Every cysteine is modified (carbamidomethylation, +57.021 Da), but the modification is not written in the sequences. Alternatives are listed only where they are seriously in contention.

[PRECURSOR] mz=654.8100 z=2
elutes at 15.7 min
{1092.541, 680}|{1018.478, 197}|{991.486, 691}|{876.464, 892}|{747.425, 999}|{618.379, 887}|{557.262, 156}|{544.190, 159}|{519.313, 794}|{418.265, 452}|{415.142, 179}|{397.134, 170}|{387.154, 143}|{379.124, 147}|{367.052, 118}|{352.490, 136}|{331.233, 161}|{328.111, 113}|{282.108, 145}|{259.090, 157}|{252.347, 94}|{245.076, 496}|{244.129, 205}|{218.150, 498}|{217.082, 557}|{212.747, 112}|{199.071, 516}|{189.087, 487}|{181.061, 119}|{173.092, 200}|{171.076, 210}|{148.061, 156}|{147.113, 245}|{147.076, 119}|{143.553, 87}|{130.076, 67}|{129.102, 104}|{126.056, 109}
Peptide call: Q[+0.9840]STDEEVTSLAK (very high, 99%)
Modified residues: deamidation on Q1; Formula: C53H89N13O25; Precursor error: -2.9 ppm; Source protein: Transcription elongation factor A protein 1 (TCEA1, P23193); Protein positions: 56-67; Precursor neutral mass: 1307.605 Da; Stretches of unproven order: Q1-S2
Peak annotations: {"y1-18": 129.102, "y1": 147.113, "a2": 189.087, "b2-18": 199.071, "b2": 217.082, "y2": 218.150, "int. DE": 245.076, "int. EE": 259.090, "y3": 331.233, "b4-18": 415.142, "y4": 418.265, "y5": 519.313, "b5-18": 544.190, "y6": 618.379, "y7": 747.425, "y8": 876.464, "y9": 991.486, "y10": 1092.541}

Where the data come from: Species sampled: Homo sapiens. Conditions of this sample: run type: fraction series; strain: HEK293; material: cells; fraction: 02. Enzyme: trypsin. Fragmentation = HCD.